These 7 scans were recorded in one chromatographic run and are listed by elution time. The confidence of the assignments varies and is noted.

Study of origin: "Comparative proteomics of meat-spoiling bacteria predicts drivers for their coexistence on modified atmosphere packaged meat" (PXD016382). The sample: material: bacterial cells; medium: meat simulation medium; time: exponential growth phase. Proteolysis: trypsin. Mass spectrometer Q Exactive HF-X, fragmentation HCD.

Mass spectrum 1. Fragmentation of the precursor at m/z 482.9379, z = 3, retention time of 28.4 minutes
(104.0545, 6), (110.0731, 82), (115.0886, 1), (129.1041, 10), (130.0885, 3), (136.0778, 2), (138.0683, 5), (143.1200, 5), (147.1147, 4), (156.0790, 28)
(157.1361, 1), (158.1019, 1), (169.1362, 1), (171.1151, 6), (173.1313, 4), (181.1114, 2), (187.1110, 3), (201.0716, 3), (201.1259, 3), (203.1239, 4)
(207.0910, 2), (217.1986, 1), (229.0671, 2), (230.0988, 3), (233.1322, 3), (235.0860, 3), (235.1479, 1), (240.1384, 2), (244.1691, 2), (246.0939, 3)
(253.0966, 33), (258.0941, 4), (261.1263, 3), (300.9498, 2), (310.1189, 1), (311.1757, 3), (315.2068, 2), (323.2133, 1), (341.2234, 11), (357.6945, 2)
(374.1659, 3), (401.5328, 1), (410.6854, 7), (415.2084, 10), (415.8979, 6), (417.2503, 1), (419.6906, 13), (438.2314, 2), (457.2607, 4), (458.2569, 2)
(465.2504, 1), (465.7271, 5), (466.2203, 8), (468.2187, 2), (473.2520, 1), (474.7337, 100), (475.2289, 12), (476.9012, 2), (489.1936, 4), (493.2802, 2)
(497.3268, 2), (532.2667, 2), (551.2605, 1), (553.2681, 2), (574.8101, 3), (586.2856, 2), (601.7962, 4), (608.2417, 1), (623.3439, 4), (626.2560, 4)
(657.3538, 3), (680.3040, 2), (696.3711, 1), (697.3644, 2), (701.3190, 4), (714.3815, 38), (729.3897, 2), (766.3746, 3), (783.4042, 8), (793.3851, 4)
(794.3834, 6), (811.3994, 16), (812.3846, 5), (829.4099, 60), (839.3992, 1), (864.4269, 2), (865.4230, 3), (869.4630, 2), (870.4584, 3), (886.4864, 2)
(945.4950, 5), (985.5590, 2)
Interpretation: ISPYVNNTKNPAK isolated at M+1
Assignment confidence: 80%
Ion assignments:
m/z 129.1041: y1-H2O
m/z 130.0885: y1-NH3
m/z 136.0778: Imm-Y
m/z 147.1147: y1
m/z 173.1313: a2
m/z 201.1259: b2
m/z 315.2068: y3
m/z 415.8979: y11(3+)
m/z 493.2802: y9(2+)
m/z 574.8101: y10(2+)
m/z 623.3439: y11(2+)
m/z 869.4630: y8-NH3
m/z 870.4584: y8-NH3+i
m/z 886.4864: y8
m/z 985.5590: y9

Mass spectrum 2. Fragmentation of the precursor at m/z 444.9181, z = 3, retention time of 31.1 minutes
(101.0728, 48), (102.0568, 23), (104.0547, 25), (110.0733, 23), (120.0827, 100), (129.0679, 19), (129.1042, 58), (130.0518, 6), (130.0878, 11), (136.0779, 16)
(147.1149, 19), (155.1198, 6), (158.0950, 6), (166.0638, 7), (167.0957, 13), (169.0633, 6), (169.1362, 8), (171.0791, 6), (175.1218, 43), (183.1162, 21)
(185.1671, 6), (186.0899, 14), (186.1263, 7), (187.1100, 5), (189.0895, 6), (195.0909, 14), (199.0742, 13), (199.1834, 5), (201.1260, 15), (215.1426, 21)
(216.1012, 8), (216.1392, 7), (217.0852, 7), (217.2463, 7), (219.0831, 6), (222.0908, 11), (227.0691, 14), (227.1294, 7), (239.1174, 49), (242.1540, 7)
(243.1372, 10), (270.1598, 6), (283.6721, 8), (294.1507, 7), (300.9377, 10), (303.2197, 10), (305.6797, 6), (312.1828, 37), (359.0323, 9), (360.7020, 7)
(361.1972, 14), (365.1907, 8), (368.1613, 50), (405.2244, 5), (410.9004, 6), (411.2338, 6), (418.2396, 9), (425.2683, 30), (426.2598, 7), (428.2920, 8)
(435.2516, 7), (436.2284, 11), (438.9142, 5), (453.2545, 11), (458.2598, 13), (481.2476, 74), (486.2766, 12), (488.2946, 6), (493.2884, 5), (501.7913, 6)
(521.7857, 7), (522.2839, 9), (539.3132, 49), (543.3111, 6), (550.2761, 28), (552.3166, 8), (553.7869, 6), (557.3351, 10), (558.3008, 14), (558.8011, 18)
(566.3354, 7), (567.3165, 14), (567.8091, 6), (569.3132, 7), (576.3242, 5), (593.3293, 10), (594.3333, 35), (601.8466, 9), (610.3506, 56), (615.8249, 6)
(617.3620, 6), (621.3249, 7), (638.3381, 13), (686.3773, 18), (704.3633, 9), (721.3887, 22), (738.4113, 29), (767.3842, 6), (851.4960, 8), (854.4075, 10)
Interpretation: THEIIQANLHR isolated at M+1
Assignment confidence: 99%
Ion assignments:
m/z 101.0728: Imm-Q
m/z 102.0568: Imm-E
m/z 110.0733: Imm-H
m/z 158.0950: y1-NH3
m/z 175.1218: y1
m/z 239.1174: b2
m/z 270.1598: y4(2+)
m/z 305.6797: y5(2+)
m/z 312.1828: y2
m/z 361.1972: y6-NH3(2+)
m/z 368.1613: b3
m/z 410.9004: y10(3+)
m/z 411.2338: y10(3+)+i
m/z 425.2683: y3
m/z 453.2545: a4
m/z 481.2476: b4
m/z 522.2839: y4-NH3
m/z 539.3132: y4
m/z 566.3354: a5
m/z 576.3242: b5-H2O
m/z 593.3293: y5-NH3
m/z 594.3333: b5
m/z 610.3506: y5
m/z 721.3887: y6-NH3
m/z 738.4113: y6
m/z 851.4960: y7

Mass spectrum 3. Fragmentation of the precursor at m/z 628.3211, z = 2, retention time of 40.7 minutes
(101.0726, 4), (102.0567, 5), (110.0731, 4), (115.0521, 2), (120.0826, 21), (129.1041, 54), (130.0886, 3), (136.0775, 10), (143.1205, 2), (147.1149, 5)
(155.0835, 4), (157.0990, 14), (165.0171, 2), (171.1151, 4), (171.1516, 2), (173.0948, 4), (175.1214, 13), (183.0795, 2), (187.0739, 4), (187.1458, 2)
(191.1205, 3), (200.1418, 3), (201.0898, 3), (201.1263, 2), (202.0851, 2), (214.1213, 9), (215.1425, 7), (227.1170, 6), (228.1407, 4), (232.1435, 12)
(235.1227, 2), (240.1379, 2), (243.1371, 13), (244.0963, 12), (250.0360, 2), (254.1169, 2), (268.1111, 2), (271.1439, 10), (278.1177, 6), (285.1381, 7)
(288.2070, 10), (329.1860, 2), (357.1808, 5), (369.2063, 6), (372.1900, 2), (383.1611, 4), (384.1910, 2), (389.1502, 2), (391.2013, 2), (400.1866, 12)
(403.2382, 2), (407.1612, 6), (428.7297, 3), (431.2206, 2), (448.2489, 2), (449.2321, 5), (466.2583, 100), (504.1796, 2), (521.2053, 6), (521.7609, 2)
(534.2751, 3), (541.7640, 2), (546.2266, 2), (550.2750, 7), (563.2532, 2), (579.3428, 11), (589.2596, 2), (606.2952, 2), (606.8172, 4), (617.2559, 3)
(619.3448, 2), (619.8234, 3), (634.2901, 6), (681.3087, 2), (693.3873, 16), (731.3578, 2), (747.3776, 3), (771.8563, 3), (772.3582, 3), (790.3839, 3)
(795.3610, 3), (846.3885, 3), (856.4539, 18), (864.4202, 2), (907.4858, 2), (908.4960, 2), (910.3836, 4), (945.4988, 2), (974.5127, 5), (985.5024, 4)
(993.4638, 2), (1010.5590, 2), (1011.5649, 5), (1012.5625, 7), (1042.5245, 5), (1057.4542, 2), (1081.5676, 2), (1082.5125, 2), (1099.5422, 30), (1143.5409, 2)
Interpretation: [+43.0058]-IGGEYNIPHGR
Assignment confidence: 85%
Ion assignments:
m/z 102.0567: Imm-E
m/z 110.0731: Imm-H
m/z 115.0521: int(GG)
m/z 129.1041: a1
m/z 136.0775: Imm-Y
m/z 157.0990: b1
m/z 175.1214: y1
m/z 187.0739: int(GE)
m/z 214.1213: b2
m/z 232.1435: y2
m/z 235.1227: int(PH)
m/z 244.0963: int(GGE)
m/z 271.1439: b3
m/z 278.1177: int(YN)
m/z 369.2063: y3
m/z 372.1900: a4
m/z 389.1502: int(EYN-H2O)
m/z 391.2013: int(YNI)
m/z 400.1866: b4
m/z 407.1612: int(EYN)
m/z 428.7297: y7(2+)
m/z 448.2489: y4-H2O
m/z 449.2321: y4-NH3
m/z 466.2583: y4
m/z 521.7609: y9(2+)
m/z 541.7640: y10-NH3(2+)
m/z 550.2750: y10(2+)
m/z 563.2532: b5
m/z 579.3428: y5
m/z 693.3873: y6
m/z 790.3839: b7
m/z 856.4539: y7
m/z 985.5024: y8
m/z 1042.5245: y9
m/z 1082.5125: y10-NH3
m/z 1099.5422: y10

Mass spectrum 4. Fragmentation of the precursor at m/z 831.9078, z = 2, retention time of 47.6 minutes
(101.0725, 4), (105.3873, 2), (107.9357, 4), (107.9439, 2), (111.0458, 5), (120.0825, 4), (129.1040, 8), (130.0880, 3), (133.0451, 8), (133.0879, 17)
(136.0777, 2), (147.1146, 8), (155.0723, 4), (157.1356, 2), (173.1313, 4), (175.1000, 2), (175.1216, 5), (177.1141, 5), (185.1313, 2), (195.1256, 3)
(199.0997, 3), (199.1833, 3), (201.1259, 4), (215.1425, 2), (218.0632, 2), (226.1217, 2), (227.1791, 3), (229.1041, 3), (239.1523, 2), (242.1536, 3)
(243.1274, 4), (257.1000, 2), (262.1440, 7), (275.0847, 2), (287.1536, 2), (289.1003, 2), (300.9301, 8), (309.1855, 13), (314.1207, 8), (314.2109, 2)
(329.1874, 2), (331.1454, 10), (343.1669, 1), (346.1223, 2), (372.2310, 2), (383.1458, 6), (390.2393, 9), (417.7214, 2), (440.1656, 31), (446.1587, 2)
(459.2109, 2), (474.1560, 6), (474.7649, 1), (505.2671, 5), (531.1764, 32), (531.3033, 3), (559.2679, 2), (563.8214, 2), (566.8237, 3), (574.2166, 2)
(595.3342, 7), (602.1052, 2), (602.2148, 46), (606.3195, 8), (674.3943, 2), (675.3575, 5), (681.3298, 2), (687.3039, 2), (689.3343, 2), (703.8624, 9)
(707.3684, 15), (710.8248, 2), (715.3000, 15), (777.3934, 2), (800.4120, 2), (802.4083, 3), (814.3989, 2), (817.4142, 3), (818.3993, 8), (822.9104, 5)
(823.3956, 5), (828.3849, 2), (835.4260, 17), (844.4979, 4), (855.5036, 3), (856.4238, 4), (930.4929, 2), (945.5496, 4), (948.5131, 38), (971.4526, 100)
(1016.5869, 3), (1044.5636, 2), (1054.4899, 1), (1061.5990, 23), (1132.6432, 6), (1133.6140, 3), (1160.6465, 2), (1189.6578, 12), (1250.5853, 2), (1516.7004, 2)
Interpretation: C[+39.9949]IGC[+57.0215]GAIIQTTDKDK
Assignment confidence: 75%
Ion assignments:
m/z 101.0725: Imm-Q
m/z 129.1040: y1-H2O
m/z 130.0880: y1-NH3
m/z 133.0451: Imm-C(cam)
m/z 147.1146: y1
m/z 157.1356: int(AI-CO)
m/z 185.1313: int(AI)
m/z 199.1833: int(II-CO)
m/z 218.0632: int(GC[+57.0215])
m/z 227.1791: int(II)
m/z 229.1041: a2
m/z 242.1536: int(IQ)
m/z 257.1000: b2
m/z 262.1440: y2
m/z 275.0847: int(GC[+57.0215]G)
m/z 289.1003: int(C[+57.0215]GA)
m/z 314.1207: b3
m/z 331.1454: int(IGC[+57.0215])
m/z 346.1223: int(GC[+57.0215]GA)
m/z 372.2310: y3-H2O
m/z 390.2393: y3
m/z 446.1587: a4
m/z 474.1560: b4
m/z 474.7649: y8(2+)
m/z 505.2671: y4
m/z 531.1764: b5
m/z 531.3033: y9(2+)
m/z 566.8237: y10(2+)
m/z 574.2166: a6
m/z 595.3342: y11(2+)
m/z 602.2148: b6
m/z 606.3195: y5
m/z 675.3575: y12(2+)
m/z 687.3039: a7
m/z 703.8624: y13(2+)
m/z 707.3684: y6
m/z 715.3000: b7
m/z 817.4142: y7-H2O
m/z 818.3993: y7-NH3
m/z 822.9104: p-H2O(2+)
m/z 823.3956: p-NH3(2+)
m/z 828.3849: b8
m/z 835.4260: y7
m/z 930.4929: y8-H2O
m/z 948.5131: y8
m/z 1044.5636: y9-NH3
m/z 1061.5990: y9
m/z 1132.6432: y10
m/z 1189.6578: y11
m/z 1516.7004: b14

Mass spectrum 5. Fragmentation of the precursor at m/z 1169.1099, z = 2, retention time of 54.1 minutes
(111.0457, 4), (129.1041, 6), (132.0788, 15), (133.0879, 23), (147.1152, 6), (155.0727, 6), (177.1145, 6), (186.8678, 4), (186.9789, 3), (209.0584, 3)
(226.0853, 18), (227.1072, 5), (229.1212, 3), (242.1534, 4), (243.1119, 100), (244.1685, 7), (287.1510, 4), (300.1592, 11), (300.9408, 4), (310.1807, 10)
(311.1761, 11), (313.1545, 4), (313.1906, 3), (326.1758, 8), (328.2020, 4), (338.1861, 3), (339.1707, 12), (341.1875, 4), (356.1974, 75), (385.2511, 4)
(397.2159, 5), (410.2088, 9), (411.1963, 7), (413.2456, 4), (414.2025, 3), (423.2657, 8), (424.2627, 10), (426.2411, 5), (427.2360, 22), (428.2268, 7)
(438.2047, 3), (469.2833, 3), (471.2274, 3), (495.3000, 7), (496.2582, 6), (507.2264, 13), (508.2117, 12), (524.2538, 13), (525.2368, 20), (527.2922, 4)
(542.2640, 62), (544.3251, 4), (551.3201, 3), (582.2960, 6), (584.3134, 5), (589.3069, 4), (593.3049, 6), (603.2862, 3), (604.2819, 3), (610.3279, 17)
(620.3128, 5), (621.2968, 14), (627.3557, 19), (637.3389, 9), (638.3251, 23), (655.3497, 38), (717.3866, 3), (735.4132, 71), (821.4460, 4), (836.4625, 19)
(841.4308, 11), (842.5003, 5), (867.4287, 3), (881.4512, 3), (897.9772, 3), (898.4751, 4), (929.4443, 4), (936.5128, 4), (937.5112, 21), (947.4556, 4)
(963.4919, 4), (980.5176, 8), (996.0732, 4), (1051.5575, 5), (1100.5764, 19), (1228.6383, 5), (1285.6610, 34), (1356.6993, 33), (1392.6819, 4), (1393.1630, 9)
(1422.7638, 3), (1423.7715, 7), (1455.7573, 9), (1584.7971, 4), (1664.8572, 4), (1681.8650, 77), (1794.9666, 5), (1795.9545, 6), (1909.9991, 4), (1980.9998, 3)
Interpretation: NQLADLPEVAGQYTTPSQLYK isolated at M+1
Assignment confidence: 99%
Ion assignments:
m/z 129.1041: y1-H2O
m/z 147.1152: y1
m/z 226.0853: b2-NH3
m/z 227.1072: int(PE)
m/z 229.1212: int(DL)
m/z 242.1534: int(QL)
m/z 243.1119: b2
m/z 300.1592: int(LAD)
m/z 310.1807: y2
m/z 313.1545: int(PSQ)
m/z 313.1906: int(QLA)
m/z 326.1758: int(DLP)
m/z 328.2020: a3
m/z 338.1861: b3-H2O
m/z 339.1707: b3-NH3
m/z 356.1974: b3
m/z 397.2159: int(ADLP)
m/z 410.2088: b4-NH3
m/z 413.2456: int(LADL)
m/z 414.2025: int(TPSQ)
m/z 423.2657: y3
m/z 426.2411: int(PSQL)
m/z 427.2360: b4
m/z 524.2538: b5-H2O
m/z 525.2368: b5-NH3
m/z 542.2640: b5
m/z 582.2960: int(PEVAGQ)
m/z 589.3069: int(PSQLY)
m/z 627.3557: a6
m/z 637.3389: b6-H2O
m/z 638.3251: b6-NH3
m/z 655.3497: b6
m/z 735.4132: y6
m/z 836.4625: y7
m/z 841.4308: y15(2+)
m/z 881.4512: b8
m/z 897.9772: y16(2+)
m/z 898.4751: y16(2+)+i
m/z 937.5112: y8
m/z 963.4919: b9-NH3
m/z 980.5176: b9
m/z 1051.5575: b10
m/z 1100.5764: y9
m/z 1228.6383: y10
m/z 1285.6610: y11
m/z 1356.6993: y12
m/z 1455.7573: y13
m/z 1584.7971: y14
m/z 1681.8650: y15
m/z 1794.9666: y16

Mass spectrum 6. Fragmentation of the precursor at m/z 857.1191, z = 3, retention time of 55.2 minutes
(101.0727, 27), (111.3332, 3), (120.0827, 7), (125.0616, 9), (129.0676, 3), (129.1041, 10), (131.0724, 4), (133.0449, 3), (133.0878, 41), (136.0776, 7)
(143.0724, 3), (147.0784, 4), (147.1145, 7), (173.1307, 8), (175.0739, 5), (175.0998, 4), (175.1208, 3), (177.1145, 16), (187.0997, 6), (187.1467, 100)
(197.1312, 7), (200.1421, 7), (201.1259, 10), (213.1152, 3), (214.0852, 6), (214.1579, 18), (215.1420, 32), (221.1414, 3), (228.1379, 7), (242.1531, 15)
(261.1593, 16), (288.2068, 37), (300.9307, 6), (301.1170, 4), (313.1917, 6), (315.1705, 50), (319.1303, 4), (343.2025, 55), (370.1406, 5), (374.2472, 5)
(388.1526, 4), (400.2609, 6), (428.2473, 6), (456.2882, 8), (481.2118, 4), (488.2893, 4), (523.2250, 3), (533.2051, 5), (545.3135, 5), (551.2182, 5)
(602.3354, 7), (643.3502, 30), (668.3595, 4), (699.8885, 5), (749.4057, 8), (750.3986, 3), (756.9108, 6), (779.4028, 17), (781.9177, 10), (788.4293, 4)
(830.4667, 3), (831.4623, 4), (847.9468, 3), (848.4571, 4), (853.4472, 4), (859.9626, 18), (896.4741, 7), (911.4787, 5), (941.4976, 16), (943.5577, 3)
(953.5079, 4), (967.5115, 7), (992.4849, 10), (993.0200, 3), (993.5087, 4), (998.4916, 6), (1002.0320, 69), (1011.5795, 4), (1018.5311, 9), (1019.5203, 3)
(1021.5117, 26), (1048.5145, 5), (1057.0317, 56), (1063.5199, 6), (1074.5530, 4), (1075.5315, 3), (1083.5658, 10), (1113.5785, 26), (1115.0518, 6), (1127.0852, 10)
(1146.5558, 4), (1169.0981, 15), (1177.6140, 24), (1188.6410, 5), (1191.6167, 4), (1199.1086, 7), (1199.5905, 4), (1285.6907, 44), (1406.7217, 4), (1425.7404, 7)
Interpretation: TIQIAC[+57.0215]YGVRPNEVAFFNNLNK isolated at M+1
Assignment confidence: 99%
Ion assignments:
m/z 101.0727: Imm-Q
m/z 120.0827: Imm-F
m/z 129.1041: y1-H2O
m/z 133.0449: Imm-C(cam)
m/z 136.0776: Imm-Y
m/z 147.1145: y1
m/z 187.1467: a2
m/z 197.1312: b2-H2O
m/z 200.1421: int(NL-CO)
m/z 214.1579: int(IQ-CO)
m/z 215.1420: b2
m/z 228.1379: int(NL)
m/z 242.1531: int(IQ)
m/z 261.1593: y2
m/z 313.1917: int(QIA)
m/z 343.2025: b3
m/z 374.2472: y3
m/z 456.2882: b4
m/z 488.2893: y4
m/z 602.3354: y5
m/z 749.4057: y6
m/z 781.9177: y13(2+)
m/z 859.9626: y15(2+)
m/z 896.4741: y7
m/z 941.4976: y16(2+)
m/z 967.5115: y8
m/z 1021.5117: y17(2+)
m/z 1048.5145: y18-NH3(2+)
m/z 1057.0317: y18(2+)
m/z 1113.5785: y19(2+)
m/z 1169.0981: y20-NH3(2+)
m/z 1177.6140: y10-H2O
m/z 1406.7217: y12

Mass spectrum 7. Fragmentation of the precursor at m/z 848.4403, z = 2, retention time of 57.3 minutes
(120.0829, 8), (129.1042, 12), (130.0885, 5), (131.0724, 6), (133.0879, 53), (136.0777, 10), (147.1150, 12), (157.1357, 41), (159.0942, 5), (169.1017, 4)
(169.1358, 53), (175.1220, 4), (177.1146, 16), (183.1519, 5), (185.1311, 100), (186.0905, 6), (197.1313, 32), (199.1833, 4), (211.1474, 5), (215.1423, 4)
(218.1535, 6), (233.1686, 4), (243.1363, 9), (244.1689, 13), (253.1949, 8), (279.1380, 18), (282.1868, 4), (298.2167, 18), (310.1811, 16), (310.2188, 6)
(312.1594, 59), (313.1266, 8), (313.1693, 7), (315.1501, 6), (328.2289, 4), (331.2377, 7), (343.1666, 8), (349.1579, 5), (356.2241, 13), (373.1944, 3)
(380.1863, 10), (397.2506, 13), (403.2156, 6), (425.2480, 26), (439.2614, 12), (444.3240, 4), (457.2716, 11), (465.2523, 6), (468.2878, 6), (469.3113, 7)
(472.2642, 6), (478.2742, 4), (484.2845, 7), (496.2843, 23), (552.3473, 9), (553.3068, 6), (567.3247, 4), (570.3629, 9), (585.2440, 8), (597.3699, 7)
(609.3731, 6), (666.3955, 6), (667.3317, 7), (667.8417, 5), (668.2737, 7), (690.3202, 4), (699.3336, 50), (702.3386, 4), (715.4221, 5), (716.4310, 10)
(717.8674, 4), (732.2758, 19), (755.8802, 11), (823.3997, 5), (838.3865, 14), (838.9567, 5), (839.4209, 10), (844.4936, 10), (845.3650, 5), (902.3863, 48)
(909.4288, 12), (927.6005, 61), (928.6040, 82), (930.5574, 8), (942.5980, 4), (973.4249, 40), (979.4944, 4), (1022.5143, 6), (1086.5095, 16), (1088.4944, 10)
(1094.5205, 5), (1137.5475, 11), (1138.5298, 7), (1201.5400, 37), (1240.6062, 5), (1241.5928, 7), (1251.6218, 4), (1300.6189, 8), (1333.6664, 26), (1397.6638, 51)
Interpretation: AIIPVDLAGIM[+15.9949]C[+57.0215]DYK isolated at M+1
Assignment confidence: 99%
Ion assignments:
m/z 129.1042: y1-H2O
m/z 130.0885: y1-NH3
m/z 136.0777: Imm-Y
m/z 147.1150: y1
m/z 157.1357: a2
m/z 185.1311: b2
m/z 298.2167: b3
m/z 310.1811: y2
m/z 310.2188: int(IPV)
m/z 312.1594: int(PVD)
m/z 425.2480: int(IPVD)
m/z 496.2843: int(PVDLA)
m/z 553.3068: int(PVDLAG)
m/z 585.2440: y4
m/z 609.3731: b6
m/z 667.3317: y12-CH4SO(2+)
m/z 699.3336: y12(2+)
m/z 732.2758: y5
m/z 755.8802: y13(2+)
m/z 838.3865: y7-CH4SO
m/z 839.4209: p-NH3(2+)
m/z 845.3650: y6
m/z 902.3863: y7
m/z 909.4288: y8-CH4SO
m/z 973.4249: y8
m/z 1022.5143: y9-CH4SO
m/z 1086.5095: y9
m/z 1137.5475: y10-CH4SO
m/z 1201.5400: y10
m/z 1300.6189: y11
m/z 1333.6664: y12-CH4SO
m/z 1397.6638: y12